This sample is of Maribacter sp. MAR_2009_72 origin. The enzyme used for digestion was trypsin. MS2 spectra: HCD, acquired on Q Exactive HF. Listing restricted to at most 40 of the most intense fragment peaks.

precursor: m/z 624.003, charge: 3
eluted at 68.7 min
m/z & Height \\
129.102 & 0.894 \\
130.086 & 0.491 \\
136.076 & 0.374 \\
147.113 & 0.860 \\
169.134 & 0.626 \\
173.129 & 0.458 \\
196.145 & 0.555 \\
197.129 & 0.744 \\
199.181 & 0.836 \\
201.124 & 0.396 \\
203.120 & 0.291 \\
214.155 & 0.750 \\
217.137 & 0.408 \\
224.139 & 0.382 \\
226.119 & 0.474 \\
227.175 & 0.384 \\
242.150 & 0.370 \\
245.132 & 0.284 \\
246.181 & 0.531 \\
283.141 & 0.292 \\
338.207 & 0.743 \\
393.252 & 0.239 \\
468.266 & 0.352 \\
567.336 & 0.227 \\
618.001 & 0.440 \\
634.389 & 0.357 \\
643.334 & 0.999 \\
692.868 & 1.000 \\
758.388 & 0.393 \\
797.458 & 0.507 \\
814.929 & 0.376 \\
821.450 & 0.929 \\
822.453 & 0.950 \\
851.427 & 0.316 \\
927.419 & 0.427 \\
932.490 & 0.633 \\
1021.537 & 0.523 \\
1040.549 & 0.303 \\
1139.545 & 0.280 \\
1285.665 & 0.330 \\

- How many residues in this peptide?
  Residues: 16.

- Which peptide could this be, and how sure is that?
  QLLMVGGMDKYFQIVK - almost certain

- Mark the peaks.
  y1-H2O at 129.102, y1-NH3 at 130.086, imm(Y) at 136.076, y1 at 147.113, internal LL-CO at 199.181, a2 at 214.155, internal LM-CO at 217.137, b2-H2O at 224.139, internal LL at 227.175, b2 at 242.150, internal LM at 245.132, y2 at 246.181, b3-NH3 at 338.207, b4-H2O at 468.266, b5-H2O at 567.336, p-H2O^3+ at 618.001, y5 at 634.389, y11^2+ at 643.334, y12^2+ at 692.868, y13^2+ at 758.388, y6 at 797.458, y14^2+ at 814.929, y11 at 1285.665